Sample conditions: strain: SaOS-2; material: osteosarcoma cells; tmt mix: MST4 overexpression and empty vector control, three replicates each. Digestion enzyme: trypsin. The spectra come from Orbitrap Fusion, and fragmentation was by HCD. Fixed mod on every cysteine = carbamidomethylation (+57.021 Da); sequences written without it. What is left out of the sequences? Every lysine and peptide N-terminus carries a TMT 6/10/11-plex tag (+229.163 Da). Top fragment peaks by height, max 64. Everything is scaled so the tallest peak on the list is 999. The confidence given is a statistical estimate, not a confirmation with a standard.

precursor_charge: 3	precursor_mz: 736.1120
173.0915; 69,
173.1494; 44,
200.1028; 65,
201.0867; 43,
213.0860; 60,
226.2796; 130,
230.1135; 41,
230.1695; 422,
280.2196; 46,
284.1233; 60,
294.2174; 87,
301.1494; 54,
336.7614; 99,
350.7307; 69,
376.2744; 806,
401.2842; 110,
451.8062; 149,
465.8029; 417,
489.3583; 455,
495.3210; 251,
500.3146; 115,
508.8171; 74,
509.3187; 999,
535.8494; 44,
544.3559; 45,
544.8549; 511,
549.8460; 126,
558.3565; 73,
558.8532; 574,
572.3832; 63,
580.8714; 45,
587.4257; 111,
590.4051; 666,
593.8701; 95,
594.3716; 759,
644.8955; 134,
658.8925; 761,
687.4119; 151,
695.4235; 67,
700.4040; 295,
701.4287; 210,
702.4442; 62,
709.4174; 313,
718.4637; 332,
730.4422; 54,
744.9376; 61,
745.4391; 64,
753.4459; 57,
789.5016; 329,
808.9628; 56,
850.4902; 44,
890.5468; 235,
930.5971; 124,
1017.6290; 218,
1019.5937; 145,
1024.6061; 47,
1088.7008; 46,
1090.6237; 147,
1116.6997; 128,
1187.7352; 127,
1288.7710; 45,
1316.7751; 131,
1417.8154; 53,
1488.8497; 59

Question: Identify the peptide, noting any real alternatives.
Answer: KITESVAETAQTIK (secure, 99%)

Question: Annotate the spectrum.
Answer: 376.2744 y1; 489.3583 y2; 590.4051 y3; 718.4637 y4; 789.5016 y5; 890.5468 y6; 1019.5937 y7; 1090.6237 y8; 587.4257 b1; 294.2174 b1++; 401.2842 b3++; 930.5971 b4; 465.8029 b4++; 1017.6290 b5; 509.3187 b5++; 1116.6997 b6; 558.8532 b6++; 1187.7352 b7; 594.3716 b7++; 1316.7751 b8; 658.8925 b8++; 1417.8154 b9; 709.4174 b9++; 1488.8497 b10; 744.9376 b10++; 808.9628 b11++; 350.7307 y4-H2O++; 500.3146 b5-H2O++; 549.8460 b6-H2O++; 700.4040 b9-H2O++; 1088.7008 a6; 730.4422 precursor-NH3+++; 173.0915 int(TA); 200.1028 int(AQ); 201.0867 int(AE); 230.1135 int(QT); 301.1494 int(TAQ); 230.1695 cleaved tag; 745.4391 b10++ M+1

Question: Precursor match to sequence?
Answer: Calculated m/z: 736.1136; error: -2.1 ppm.